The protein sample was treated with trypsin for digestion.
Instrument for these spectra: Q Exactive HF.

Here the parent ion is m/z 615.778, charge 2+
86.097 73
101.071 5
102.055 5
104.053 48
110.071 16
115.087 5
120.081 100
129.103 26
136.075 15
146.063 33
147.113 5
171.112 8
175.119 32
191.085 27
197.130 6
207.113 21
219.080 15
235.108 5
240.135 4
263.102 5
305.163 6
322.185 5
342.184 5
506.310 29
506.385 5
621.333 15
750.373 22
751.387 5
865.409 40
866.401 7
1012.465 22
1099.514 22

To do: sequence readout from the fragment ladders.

Precursor m/z 615.778, charge 2+, neutral mass 1229.541 Da.

The y ions, taken from the C-terminus, build up from water plus a proton (19.018):
y1 175.119: +156.101 = R
y2 322.185: +147.066 = F
y4 506.310: +184.125 = possibly A + L/I
y5 621.333: +115.023 = tentatively D
y6 750.373: +129.040 = E
y7 865.409: +115.036 = D
y8 1012.465: +147.056 = F
y9 1099.514: +87.049 = S
Delta mass, final y ion to intact peptide (MH+): 131.03 = M

These steps get as far as MSFDE(115.023 Da)(184.125 Da)FR, leaving the gaps open.

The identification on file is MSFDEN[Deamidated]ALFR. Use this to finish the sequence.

N[Deamidated] accounts for the 115.023 gap (calc. 115.027).
AL accounts for the 184.125 gap (calc. 184.121).
Whole peptide: calculated 1229.539 Da, measured 1229.541.

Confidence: 99%
Fragment annotation: 86.097 (imm L/I), 102.055 (imm E), 104.053 (imm M), 120.081 (imm F), 175.119 (y1), 191.085 (a2), 207.113 (internal SF-CO), 219.080 (b2), 235.108 (internal SF), 263.102 (internal FD), 305.163 (y2-NH3), 322.185 (y2), 506.310 (y4), 621.333 (y5), 750.373 (y6), 865.409 (y7), 1012.465 (y8), 1099.514 (y9)